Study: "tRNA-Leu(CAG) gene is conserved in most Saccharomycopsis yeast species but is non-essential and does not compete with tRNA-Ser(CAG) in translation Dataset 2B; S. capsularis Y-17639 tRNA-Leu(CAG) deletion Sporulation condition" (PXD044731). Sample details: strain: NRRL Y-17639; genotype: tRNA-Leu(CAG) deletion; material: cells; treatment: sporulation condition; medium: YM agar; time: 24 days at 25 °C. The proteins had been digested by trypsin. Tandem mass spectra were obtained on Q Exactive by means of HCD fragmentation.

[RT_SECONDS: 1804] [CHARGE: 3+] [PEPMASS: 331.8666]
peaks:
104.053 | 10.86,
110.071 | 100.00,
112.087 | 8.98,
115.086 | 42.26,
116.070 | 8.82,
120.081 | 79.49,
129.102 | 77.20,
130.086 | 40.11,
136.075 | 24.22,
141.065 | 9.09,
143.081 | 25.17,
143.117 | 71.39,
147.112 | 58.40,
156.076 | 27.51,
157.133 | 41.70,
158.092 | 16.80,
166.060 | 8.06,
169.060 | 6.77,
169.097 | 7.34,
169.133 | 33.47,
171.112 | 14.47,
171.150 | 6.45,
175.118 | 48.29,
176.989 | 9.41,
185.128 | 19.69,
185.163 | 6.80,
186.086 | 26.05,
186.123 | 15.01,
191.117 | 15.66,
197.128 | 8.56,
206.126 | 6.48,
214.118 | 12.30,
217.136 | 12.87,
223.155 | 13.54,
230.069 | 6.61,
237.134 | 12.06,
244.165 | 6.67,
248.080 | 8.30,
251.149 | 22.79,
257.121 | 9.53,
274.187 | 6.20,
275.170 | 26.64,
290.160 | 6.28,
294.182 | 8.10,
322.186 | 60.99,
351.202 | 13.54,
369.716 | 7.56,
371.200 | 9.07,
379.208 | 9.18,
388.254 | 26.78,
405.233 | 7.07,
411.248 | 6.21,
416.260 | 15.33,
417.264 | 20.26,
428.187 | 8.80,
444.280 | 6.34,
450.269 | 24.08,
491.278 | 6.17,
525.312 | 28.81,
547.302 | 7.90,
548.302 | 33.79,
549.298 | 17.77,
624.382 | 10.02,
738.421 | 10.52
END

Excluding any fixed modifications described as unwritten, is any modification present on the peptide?
No, none to report.

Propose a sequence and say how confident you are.
LAANVHLGAK, probability 99%

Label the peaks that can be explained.
m/z 110.07: imm. H
m/z 129.10: y1-H2O
m/z 147.11: y1
m/z 157.13: a2
m/z 130.09: y1-NH3
m/z 525.31: y5
m/z 388.25: y4
m/z 275.17: y3
m/z 185.13: b2
m/z 738.42: y7
m/z 624.38: y6
m/z 257.12: AAN internal
m/z 379.21: HLGA internal
m/z 369.72: y7++
m/z 405.23: y8++

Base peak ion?
m/z 110.071 is imm. H: the immonium ion of histidine.

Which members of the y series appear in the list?
y1, y3, y4, y5, y6, y7 and y8.

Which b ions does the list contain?
b2.

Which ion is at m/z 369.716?
m/z 369.716 is assigned as y7++, that is, the last 7 residues (NVHLGAK), charge 2+.